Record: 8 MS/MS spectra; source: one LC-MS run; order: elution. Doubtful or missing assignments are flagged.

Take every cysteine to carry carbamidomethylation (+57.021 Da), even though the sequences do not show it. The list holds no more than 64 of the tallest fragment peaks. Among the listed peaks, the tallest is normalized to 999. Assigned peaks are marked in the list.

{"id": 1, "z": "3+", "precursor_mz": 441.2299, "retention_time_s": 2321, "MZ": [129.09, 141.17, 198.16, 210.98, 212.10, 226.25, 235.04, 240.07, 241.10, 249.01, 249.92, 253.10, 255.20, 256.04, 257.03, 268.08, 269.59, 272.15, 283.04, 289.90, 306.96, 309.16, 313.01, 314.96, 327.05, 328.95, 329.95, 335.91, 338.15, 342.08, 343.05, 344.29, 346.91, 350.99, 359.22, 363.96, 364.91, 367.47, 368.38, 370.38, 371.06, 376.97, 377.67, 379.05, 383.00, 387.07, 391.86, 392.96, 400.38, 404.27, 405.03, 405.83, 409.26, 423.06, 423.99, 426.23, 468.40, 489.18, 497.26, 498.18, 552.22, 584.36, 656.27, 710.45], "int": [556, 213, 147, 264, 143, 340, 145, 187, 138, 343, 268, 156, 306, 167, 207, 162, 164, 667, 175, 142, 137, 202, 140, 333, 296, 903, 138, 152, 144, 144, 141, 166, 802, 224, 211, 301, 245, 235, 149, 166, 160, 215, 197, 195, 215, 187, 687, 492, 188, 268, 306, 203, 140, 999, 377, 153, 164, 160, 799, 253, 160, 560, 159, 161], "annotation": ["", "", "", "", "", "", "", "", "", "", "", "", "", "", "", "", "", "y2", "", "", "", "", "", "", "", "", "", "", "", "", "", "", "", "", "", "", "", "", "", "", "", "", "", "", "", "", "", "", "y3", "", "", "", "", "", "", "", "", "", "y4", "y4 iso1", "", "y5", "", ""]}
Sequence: KGSIS(+79.97)NASPKPR - 55%; else KGS(+79.97)ISNASPKPR - 25%; else KGSISNAS(+79.97)PKPR - 10%
The peaks do not settle the modification site.
Protein match: Rho-type GTPase-activating protein 2 (RGA2, Q06407)
Position in protein: 700-711

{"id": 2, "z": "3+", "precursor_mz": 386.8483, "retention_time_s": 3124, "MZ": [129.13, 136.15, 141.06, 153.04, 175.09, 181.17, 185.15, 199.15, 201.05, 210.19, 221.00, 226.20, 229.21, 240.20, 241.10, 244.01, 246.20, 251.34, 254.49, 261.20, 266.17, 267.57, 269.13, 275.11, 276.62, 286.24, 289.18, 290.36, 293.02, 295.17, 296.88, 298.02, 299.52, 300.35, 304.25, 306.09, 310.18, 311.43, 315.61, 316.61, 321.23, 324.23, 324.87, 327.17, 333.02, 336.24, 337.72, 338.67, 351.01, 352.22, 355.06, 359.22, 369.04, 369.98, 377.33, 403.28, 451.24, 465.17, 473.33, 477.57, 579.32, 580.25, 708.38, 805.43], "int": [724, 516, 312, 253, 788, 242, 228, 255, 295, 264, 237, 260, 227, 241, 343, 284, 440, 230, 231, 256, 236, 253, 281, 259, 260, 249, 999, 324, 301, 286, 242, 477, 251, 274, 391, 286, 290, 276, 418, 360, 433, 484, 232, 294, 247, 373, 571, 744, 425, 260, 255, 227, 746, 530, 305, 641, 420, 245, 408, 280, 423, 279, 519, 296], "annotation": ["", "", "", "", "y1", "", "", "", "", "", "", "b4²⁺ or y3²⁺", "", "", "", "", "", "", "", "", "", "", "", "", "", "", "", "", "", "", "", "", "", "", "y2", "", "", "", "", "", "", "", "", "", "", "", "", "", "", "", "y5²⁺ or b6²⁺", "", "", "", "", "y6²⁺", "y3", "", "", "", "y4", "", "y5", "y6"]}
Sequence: AT(+79.97)TPEKFER - 60%; else ATT(+79.97)PEKFER - 35%
The peaks do not settle the modification site.
Protein match: CCR4-NOT transcriptional complex subunit CAF120 (CAF120, P53836)
Position in protein: 575-583

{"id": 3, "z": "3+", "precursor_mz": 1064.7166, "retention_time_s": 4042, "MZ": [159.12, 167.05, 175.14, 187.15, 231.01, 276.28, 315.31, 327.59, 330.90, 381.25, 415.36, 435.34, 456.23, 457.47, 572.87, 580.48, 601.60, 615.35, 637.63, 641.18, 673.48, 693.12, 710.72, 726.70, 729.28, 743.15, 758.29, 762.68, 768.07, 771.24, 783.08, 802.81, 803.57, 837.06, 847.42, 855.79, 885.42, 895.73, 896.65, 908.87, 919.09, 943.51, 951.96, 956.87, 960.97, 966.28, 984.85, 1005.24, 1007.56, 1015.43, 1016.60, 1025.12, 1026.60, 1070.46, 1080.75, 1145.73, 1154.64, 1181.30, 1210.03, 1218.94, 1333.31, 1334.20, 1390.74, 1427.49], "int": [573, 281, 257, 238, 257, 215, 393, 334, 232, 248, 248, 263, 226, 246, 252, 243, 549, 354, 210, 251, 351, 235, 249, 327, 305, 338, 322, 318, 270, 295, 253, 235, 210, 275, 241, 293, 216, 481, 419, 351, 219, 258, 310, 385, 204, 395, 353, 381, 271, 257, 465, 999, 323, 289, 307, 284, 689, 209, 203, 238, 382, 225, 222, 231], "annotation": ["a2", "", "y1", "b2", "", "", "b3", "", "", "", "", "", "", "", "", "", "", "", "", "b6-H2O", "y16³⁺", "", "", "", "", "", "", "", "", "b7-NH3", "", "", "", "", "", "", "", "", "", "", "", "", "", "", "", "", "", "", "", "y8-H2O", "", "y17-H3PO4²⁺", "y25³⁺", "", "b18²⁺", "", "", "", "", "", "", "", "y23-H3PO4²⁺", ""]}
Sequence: DAQDNDEEEEEGES(+79.97)DEEEEEGEEERR - 90%
Modified residues: phosphorylation on S14
Theoretical neutral mass: 3191.0968 Da
Error: +9.8 ppm
Bonds covered: 6 of 25
Protein match: Transcription initiation factor TFIID subunit 2 (TAF2, P23255)
Position in protein: 305-330
Residues whose order the peaks leave open: D4-E10, E11-E18, E19-R25

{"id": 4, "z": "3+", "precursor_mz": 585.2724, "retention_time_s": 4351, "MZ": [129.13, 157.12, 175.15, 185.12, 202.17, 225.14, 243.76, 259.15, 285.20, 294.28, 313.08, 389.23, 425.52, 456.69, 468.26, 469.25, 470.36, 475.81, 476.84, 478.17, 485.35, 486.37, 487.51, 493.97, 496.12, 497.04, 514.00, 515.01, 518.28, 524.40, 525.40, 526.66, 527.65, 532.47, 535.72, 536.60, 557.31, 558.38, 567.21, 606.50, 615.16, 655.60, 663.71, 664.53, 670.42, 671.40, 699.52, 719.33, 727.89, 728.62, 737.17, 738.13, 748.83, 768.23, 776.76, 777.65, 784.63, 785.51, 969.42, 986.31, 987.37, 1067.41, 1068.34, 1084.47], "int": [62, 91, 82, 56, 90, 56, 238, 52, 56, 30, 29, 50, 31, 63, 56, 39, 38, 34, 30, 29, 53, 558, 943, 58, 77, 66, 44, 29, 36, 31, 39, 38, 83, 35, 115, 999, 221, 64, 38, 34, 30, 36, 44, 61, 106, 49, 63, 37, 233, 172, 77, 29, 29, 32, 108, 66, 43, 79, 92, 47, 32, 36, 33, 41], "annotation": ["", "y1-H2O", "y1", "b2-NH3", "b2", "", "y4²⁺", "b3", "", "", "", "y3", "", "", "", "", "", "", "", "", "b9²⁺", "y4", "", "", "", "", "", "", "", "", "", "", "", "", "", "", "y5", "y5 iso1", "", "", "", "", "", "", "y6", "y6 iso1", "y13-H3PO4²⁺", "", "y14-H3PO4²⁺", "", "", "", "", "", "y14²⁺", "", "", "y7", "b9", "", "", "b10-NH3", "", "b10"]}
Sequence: SNGANRDS(+79.97)SDLAPTLR - 55%; else SNGANRDSS(+79.97)DLAPTLR - 45%
The peaks do not settle the modification site.
Protein match: Cell division control protein 24 (CDC24, P11433)
Position in protein: 93-108

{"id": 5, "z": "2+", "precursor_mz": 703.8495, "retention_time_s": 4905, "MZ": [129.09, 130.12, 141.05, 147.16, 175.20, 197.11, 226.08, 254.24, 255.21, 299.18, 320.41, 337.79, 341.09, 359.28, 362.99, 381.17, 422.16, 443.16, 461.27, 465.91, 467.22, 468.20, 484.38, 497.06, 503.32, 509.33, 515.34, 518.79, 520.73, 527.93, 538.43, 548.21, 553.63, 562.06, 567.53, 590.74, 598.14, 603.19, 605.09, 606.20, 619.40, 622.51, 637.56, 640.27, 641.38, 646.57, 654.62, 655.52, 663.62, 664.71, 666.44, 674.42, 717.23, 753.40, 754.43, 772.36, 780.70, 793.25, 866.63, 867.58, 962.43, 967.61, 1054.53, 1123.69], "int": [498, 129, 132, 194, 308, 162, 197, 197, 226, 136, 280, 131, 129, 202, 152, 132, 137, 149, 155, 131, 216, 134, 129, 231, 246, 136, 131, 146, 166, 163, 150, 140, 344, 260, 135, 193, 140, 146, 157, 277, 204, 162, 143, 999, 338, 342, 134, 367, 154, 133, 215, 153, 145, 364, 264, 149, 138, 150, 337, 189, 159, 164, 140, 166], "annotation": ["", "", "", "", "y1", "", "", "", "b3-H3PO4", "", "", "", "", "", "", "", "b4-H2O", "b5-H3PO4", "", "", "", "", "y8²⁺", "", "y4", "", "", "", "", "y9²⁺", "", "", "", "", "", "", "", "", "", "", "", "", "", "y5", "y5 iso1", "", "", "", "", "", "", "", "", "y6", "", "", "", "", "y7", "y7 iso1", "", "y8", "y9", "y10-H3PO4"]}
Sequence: ANS(+79.97)STLIHQLSR - 60%; else ANSS(+79.97)TLIHQLSR - 40%
The peaks do not settle the modification site.
Protein match: Increasing suppression factor 1 (ISF1, P32488)
Position in protein: 117-128

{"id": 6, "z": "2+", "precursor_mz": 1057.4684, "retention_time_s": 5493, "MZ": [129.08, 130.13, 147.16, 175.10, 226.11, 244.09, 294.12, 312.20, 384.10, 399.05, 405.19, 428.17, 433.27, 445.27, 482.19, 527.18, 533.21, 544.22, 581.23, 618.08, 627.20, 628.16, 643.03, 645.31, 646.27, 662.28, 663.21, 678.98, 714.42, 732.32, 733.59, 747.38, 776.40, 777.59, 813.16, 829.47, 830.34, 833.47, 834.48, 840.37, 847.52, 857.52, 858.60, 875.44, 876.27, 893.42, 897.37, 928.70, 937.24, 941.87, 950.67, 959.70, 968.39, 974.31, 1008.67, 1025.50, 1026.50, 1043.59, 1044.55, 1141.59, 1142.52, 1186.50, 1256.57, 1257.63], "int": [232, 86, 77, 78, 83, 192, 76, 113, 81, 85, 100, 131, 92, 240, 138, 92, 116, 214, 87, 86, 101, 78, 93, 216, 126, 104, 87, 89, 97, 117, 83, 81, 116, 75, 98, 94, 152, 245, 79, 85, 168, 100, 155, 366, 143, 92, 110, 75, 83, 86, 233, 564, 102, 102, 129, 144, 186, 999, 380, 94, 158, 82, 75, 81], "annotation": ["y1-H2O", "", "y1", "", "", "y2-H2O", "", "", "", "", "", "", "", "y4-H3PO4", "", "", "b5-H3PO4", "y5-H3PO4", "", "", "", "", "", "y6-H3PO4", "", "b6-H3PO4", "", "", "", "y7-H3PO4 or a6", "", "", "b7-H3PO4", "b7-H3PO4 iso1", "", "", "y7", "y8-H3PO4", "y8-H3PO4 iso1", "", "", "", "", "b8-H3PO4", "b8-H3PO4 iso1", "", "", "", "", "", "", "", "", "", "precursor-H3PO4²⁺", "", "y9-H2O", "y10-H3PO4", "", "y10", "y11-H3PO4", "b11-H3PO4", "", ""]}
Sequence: KTYS(+79.97)AENVPLTSTVS(+79.97)NDK - 50%; else KT(+79.97)YSAENVPLTSTVS(+79.97)NDK - 45%
The peaks do not settle the modification site.
Protein match: Regulator of the glycerol channel 1 (RGC1, Q06108)
Position in protein: 1045-1062

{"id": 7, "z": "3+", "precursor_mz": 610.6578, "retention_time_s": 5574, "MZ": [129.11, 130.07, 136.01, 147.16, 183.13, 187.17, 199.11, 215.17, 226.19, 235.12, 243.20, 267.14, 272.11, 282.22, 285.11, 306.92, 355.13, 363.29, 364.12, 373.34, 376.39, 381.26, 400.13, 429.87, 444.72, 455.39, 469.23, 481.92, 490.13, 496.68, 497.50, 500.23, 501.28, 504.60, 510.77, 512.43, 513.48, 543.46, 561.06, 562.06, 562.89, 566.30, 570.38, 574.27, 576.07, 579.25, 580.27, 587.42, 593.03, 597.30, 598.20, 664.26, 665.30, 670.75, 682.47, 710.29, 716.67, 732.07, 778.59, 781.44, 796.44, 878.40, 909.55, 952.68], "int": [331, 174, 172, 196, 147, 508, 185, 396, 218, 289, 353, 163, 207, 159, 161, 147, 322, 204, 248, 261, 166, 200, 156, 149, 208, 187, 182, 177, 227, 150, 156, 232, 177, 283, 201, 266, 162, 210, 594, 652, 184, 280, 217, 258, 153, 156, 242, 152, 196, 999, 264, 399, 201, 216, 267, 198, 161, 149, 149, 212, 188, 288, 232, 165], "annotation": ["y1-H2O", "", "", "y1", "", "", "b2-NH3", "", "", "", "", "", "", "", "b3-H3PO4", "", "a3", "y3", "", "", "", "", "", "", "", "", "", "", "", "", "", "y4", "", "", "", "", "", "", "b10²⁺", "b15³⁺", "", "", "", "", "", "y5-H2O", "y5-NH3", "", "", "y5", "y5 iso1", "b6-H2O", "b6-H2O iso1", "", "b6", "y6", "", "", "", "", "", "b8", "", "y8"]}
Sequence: KSS(+79.97)LVSPVLEIPHESK - 35%; else KS(+79.97)SLVSPVLEIPHESK - 35%; else KSSLVS(+79.97)PVLEIPHESK - 25%
The peaks do not settle the modification site.
Protein match: Magnesium transporter ALR1 (ALR1, Q08269)
Position in protein: 183-198

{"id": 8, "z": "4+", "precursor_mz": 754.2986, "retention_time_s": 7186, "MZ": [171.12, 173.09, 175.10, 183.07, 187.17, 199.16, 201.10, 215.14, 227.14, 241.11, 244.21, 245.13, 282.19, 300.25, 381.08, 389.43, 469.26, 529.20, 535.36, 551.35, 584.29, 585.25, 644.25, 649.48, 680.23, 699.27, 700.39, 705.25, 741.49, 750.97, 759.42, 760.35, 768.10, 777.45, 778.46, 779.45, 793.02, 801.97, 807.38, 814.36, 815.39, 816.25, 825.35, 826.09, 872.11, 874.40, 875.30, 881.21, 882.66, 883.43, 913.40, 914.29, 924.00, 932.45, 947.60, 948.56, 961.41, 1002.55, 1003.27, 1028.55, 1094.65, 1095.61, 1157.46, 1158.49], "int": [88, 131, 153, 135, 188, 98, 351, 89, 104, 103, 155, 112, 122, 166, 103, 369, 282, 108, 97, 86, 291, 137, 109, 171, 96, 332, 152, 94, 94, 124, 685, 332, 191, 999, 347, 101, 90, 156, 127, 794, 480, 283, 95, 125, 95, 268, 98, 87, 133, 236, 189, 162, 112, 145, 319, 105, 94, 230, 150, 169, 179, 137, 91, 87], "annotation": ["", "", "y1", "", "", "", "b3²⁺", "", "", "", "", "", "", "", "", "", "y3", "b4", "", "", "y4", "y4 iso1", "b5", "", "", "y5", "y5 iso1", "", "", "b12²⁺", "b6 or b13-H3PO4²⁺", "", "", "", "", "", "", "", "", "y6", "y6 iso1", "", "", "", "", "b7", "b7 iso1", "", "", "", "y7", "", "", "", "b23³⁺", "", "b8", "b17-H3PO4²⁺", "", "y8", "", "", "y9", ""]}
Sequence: WRGEDDDSKDES(+79.97)DIEEDVDDDFFR - 80%; else WRGEDDDS(+79.97)KDESDIEEDVDDDFFR - 15%
The peaks do not settle the modification site.
Protein match: Ribosome biogenesis protein BMS1 (BMS1, Q08965)
Position in protein: 567-590

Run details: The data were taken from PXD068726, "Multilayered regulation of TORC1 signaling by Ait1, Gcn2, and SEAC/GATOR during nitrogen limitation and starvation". In terms of species, the sample is from Saccharomyces cerevisiae. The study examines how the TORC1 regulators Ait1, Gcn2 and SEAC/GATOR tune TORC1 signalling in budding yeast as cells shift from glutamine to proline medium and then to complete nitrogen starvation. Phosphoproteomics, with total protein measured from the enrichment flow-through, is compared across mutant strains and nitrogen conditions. Proteins reduced/alkylated (TCEP, iodoacetamide), digested with LysC then trypsin, C18 desalted, phosphopeptides enriched with Ti(IV)-IMAC (flow-through kept for total protein); label-free LC-MS/MS on Orbitrap Fusion Lumos. The proteins underwent trypsin digestion. Data acquired on Orbitrap Fusion Lumos. The fragment scans are low resolution (about ±0.5 m/z).